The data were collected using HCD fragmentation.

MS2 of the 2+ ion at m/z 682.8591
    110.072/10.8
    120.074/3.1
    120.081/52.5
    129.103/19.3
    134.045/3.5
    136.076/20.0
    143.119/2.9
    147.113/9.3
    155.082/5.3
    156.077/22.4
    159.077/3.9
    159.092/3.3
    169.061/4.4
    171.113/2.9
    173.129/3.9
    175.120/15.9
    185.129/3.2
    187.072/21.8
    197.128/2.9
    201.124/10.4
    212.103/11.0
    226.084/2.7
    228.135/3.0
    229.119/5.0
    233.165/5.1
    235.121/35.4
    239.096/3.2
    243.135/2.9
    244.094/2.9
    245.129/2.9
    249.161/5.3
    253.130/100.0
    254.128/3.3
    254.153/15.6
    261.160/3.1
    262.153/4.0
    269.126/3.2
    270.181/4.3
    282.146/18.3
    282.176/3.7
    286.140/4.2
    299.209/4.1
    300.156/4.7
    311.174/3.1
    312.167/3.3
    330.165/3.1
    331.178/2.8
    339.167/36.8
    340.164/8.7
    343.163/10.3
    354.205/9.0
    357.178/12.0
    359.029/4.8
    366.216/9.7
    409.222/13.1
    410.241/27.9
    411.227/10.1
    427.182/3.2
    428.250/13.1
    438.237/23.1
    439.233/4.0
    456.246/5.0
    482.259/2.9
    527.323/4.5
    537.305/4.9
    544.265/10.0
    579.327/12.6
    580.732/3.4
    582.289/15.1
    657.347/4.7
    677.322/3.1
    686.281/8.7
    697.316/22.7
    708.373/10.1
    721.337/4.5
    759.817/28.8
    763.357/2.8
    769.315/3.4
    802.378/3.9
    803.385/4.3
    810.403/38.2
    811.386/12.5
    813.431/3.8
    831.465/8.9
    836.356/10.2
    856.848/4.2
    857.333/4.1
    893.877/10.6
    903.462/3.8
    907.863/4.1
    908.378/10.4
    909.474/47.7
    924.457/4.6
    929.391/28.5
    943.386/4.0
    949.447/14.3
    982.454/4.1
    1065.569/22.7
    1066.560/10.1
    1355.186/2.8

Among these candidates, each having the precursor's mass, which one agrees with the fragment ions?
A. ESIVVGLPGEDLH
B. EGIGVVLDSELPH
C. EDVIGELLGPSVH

Candidate B.

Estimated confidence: near certain
Explained peaks: 110.072 H immonium; 156.077 y1; 159.077 a2; 169.061 b2-H2O; 187.072 b2; 228.135 int(GIG); 235.121 y2-H2O; 253.130 y2; 270.181 int(IGV); 282.146 b3-H2O; 300.156 b3; 330.165 int(SEL); 339.167 b4-H2O; 357.178 b4; 366.216 y3; 428.250 a5; 438.237 b5-H2O; 456.246 b5; 537.305 b6-H2O; 582.289 y5; 697.316 y6; 810.403 y7; 909.474 y8; 1065.569 y10